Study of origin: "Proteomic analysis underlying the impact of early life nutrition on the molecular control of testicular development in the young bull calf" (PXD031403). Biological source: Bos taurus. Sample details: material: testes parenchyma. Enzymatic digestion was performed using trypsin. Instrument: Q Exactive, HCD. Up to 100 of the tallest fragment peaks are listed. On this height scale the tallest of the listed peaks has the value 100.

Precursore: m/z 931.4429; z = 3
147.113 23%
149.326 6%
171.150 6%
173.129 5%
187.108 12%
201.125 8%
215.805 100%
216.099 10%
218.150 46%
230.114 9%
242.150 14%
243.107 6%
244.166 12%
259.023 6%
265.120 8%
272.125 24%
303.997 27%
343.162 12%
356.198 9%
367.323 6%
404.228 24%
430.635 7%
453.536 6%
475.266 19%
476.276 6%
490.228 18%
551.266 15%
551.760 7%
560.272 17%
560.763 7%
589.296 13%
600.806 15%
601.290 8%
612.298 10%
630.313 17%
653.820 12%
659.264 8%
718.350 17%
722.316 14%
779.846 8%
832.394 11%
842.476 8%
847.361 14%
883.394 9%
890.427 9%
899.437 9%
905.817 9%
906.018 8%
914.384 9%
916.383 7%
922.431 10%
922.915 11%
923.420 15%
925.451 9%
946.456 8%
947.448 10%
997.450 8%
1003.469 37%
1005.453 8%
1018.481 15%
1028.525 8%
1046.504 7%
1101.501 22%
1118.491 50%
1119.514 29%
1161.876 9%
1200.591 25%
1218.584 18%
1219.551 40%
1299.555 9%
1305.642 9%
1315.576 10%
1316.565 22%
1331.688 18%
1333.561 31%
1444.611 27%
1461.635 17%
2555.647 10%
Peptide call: GDVAFVK[Carboxymethyl]DQTVIQNTDGNNNEAWAK
Est. probability: 75%
What each peak is: 1118.491 is y10; 218.150 is y2; 1219.551 is y11; 1003.469 is y9; 1333.561 is y12; 1119.514 is b10; 1444.611 is y13-NH3; 1200.591 is b11-H2O; 404.228 is y3; 272.125 is b3; 147.113 is y1; 1316.565 is y12-NH3; 1101.501 is b10-H2O; 475.266 is y4; 490.228 is b5; 1218.584 is b11; 1331.688 is b12; 718.350 is y6; 560.272 is b10++; 1461.635 is y13; 600.806 is b11-H2O++; 1018.481 is b9; 551.266 is b10-H2O++; 722.316 is y13-H2O++; 242.150 is internal-IQ; 589.296 is b6; 343.162 is b4; 832.394 is y7; 1315.576 is y12-H2O; 216.099 is internal-NT; 925.451 is precursor-H2O+++; 890.427 is b8; 230.114 is internal-QT; 946.456 is y8; 601.290 is b11-NH3++; 201.125 is y2-NH3; 551.760 is b10-NH3++; 243.107 is internal-QN